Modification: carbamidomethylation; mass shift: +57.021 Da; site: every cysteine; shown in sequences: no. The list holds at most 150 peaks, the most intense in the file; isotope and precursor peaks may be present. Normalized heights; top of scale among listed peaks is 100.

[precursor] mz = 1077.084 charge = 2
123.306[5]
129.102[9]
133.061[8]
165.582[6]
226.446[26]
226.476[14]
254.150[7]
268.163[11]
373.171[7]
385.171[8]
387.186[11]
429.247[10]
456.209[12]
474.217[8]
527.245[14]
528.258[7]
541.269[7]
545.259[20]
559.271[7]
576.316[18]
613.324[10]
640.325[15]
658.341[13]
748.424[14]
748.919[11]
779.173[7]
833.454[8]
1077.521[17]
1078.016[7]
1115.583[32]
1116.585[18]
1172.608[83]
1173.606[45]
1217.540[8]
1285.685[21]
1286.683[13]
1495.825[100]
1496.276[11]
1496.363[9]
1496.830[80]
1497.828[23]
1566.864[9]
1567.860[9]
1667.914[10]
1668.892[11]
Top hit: IASDVTAPLLGPGGASAVFGPQK, 0.90
Chemical formula: C97H157N25O30
Theoretical neutral mass: 2152.1528 Da
Explained intensity: 72%
Bonds covered: 10 of 22
Measured neutral mass: 2152.153 Da
Residues whose order the peaks leave open: I1-D4, P8-L9, P12-A15, S16-V18, G20-K23
Interpreted peaks:
m/z 129.10: y1-H2O
m/z 254.15: b3-H2O
m/z 268.16: internal-LGP
m/z 373.17: internal-ASDV
m/z 387.19: b4
m/z 429.25: y4
m/z 576.32: y5
m/z 640.33: b7-H2O
m/z 658.34: b7
m/z 748.42: y16++
m/z 748.92: y16++ 13C
m/z 833.45: y8
m/z 1115.58: y12
m/z 1116.59: y12 13C
m/z 1172.61: y13
m/z 1173.61: y13 13C
m/z 1285.69: y14
m/z 1286.68: y14 13C
m/z 1495.83: y16
m/z 1496.83: y16 13C
m/z 1497.83: y16 13C2
m/z 1566.86: y17
m/z 1567.86: y17 13C
m/z 1667.91: y18

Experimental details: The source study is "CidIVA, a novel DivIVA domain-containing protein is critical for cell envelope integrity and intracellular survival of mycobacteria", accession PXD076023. Recorded for this sample: organism: Mycobacterium smegmatis; material: cell lysate immunoprecipitate; treatment: anti-FLAG pull-down; time: 12 h growth. Protein cleavage by trypsin. MS2 spectra: HCD, acquired on orbitrap.